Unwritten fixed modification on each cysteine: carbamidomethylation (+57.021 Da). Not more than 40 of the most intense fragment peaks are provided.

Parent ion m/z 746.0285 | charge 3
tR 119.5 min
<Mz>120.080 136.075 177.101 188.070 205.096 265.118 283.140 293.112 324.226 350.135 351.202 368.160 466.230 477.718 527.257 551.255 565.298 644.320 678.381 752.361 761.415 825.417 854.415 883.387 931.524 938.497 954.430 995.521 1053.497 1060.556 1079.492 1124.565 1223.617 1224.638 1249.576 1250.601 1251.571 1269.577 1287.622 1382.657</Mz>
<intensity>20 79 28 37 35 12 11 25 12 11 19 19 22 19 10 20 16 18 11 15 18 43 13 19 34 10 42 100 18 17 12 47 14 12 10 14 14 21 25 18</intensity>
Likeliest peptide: HGLEVSEMAVSELPGNPNAVW (high)
Modifications: none; Precursor error: +0.3 ppm; Matched intensity: 27%; Bonds covered: 7 of 20; Protein match: Splicing factor 3B subunit 3 (SF3B3, Q15393); Species: Homo sapiens; Measured neutral mass: 2235.064 Da; Cleavage: one end was not made by the enzyme; Stretches of unproven order: H1-E7, S11-E12, P14-V20
Labelled peaks: y1 at 205.10; int. PNA at 283.14; b9^2 at 477.72; b10^2 at 527.26; int. PGNPNA at 551.26; b7 at 752.36; y8 at 854.42; b8 at 883.39; b9 at 954.43; b10 at 1053.50; b12-18 at 1251.57; b12 at 1269.58; b13 at 1382.66

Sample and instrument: Biological source: Homo sapiens. Proteins were cut into peptides with trypsin. Data acquired on Orbitrap Eclipse.